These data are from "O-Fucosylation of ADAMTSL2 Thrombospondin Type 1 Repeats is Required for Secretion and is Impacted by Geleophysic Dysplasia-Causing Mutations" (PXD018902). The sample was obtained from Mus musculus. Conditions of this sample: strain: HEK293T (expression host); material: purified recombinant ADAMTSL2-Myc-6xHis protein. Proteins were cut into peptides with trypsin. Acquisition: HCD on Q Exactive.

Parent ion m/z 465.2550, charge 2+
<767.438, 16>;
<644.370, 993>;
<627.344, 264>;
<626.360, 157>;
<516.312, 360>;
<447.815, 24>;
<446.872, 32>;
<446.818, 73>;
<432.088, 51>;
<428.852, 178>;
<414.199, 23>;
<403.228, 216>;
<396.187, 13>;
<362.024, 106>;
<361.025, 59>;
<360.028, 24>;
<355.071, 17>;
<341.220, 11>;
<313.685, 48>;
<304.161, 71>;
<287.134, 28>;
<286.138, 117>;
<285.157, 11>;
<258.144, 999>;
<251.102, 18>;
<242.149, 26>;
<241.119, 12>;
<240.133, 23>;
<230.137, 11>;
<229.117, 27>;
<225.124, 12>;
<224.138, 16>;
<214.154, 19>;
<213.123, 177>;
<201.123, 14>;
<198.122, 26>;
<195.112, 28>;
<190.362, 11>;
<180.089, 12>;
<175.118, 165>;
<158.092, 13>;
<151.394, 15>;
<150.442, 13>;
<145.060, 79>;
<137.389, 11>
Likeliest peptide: [+57.0215]-DIQIVER
Estimated confidence: low
Alternative assignments: D[+57.0215]IQIVER [very low]
Localization is not certain.
Neutral mass: 928.495 Da
Explained peaks, taking the likeliest candidate: 145.060: a1, 158.092: y1-NH3, 175.118: y1, 201.123: internal-VE-CO, 214.154: internal-IQ-CO, 229.117: internal-VE, 242.149: internal-IQ, 258.144: a2, 286.138: b2, 287.134: y2-NH3, 304.161: y2, 313.685: y5-H2O(2+), 341.220: internal-QIV, 396.187: b3-H2O, 403.228: y3, 414.199: b3, 516.312: y4, 627.344: y5-NH3, 644.370: y5